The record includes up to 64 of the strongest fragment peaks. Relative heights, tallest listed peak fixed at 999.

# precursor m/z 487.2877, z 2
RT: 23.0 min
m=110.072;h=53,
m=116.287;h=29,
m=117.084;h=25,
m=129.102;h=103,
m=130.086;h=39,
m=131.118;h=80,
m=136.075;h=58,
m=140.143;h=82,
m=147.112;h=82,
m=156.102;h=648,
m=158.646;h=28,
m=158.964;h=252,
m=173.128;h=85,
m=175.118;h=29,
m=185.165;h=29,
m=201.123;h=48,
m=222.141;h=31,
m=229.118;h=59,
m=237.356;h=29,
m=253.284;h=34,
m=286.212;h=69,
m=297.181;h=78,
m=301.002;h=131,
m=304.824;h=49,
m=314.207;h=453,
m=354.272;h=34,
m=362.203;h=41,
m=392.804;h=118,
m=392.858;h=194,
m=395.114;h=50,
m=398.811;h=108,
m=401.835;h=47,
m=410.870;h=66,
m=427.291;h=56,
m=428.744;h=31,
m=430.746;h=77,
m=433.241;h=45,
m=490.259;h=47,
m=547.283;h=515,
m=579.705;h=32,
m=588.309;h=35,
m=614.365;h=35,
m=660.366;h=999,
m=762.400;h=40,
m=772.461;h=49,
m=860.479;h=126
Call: LK[+72.0211]LGGAGSAK
Confidence: strong
PTMs: lactylation on K2; Theoretical neutral mass: 972.5604 Da; From protein: Dihydrolipoyllysine-residue succinyltransferase component of 2-oxoglutarate dehydrogenase complex, mitochondrial (LOC113213820, A0A6J1T5C4); Order not shown by the fragments: G7-A9
Matched peaks:
660.37,y8
547.28,y7
314.21,b2
860.48,y9
129.10,y1-H2O
147.11,y1
297.18,b2-NH3
430.75,y9²⁺
286.21,a2
427.29,b3
201.12,y2-NH3
490.26,y6
433.24,y5
362.20,y4
130.09,y1-NH3

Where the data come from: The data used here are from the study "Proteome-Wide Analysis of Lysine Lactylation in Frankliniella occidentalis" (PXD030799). Sample organism: Frankliniella sp. BIOUG14947-G11. The enzyme used for digestion was trypsin. The peptide ions were fragmented by HCD; the mass spectrometer was Q Exactive HF.